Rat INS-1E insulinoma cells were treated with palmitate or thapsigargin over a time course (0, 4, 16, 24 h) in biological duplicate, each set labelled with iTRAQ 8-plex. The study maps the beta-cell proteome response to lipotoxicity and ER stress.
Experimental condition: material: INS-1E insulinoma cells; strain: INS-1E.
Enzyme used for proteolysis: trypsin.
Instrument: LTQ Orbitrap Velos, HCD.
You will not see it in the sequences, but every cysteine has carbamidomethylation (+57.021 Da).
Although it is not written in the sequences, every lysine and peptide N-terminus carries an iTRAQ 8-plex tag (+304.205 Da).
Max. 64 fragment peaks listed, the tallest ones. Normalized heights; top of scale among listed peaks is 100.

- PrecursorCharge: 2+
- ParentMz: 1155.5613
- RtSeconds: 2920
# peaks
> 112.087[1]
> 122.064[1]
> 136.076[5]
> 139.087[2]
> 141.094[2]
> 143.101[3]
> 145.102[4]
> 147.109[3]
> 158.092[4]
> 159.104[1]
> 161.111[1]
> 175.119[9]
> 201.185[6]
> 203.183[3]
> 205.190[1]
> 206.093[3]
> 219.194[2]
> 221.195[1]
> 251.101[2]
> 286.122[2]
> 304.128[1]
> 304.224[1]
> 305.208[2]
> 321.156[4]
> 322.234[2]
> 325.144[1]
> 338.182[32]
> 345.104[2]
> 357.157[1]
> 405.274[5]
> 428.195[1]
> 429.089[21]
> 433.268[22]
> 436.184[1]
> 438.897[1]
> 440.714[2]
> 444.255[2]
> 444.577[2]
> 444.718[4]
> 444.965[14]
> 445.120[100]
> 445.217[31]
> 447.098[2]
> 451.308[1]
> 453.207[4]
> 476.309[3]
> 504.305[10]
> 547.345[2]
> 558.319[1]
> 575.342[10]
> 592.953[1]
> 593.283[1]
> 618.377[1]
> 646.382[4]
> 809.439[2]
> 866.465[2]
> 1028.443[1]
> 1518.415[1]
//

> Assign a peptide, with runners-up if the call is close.
1. QAAAYGLGVM[Oxidation]AQFGGDDYR | 99%

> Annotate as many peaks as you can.
112.09 [imm. R-17], 136.08 [imm. Y], 158.09 [y1-17], 175.12 [y1], 304.13 [GVM[Oxidation] internal], 305.21 [tag ion], 321.16 [y2-17], 338.18 [y2], 345.10 [GGDD internal], 405.27 [a1], 433.27 [b1], 436.18 [y3-17], 453.21 [y3], 476.31 [a2], 504.31 [b2], 547.35 [a3], 558.32 [b3-17], 575.34 [b3], 618.38 [a4], 646.38 [b4], 809.44 [b5], 866.47 [b6], 1028.44 [y9]

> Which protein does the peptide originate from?
Ran-binding protein 6 (Ranbp6, D4A634, Rattus norvegicus), residues 931 to 949.

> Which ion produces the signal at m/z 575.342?
At m/z 575.342 the ion is b3, which denotes the first 3 residues (QAA), charge 1+.

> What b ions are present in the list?
b1, b2, b3, b4, b5 and b6.

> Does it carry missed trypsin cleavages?
Missed sites: 0.